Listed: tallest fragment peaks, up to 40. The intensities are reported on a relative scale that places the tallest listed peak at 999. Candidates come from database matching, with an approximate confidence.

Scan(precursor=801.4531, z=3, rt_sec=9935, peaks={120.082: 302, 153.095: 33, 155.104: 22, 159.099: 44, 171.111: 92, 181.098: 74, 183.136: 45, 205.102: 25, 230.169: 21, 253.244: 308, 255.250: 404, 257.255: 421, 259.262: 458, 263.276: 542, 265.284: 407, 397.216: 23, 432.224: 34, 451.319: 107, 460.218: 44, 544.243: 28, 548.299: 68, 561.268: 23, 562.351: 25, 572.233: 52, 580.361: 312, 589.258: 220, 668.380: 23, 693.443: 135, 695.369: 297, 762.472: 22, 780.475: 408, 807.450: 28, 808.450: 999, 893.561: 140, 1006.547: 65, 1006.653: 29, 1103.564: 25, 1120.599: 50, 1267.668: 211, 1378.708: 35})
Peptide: [TMTpro]-NEFIPTNFEILSLEK[TMTpro] (0.99)
Mods: a TMTpro tag on the N-terminus and a TMTpro tag on K15 | Elemental formula: C99[13C]14H178N20[15N]4O32 | Calculated monoisotopic mass: 2401.3390 Da | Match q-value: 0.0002 | Precursor neutral mass: 2401.337 Da
Peaks accounted for: 120.08: imm. F | 451.32: y1 | 460.22: int. PTNF | 548.30: b2 | 562.35: y2-18 | 580.36: y2 | 589.26: int. PTNFE | 693.44: y3 | 695.37: b3 | 762.47: y4-18 | 780.48: y4 | 808.45: b4 | 893.56: y5 | 1006.55: b6 | 1006.65: y6 | 1103.56: b7-17 | 1120.60: b7 | 1267.67: b8 | 1378.71: b9-18

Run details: Sampled organism(s): Cricetulus griseus. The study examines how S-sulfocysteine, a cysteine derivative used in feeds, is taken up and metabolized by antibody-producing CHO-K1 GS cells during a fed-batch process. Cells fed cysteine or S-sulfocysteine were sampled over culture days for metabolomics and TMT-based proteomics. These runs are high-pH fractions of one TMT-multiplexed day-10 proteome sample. The sample: run type: fraction series; strain: CHO-K1 GS; material: cells; extract: tryptic peptides, high pH reversed-phase fraction; fraction: fraction 3. The proteins were cleaved with trypsin. Which instrument? timsTOF Pro.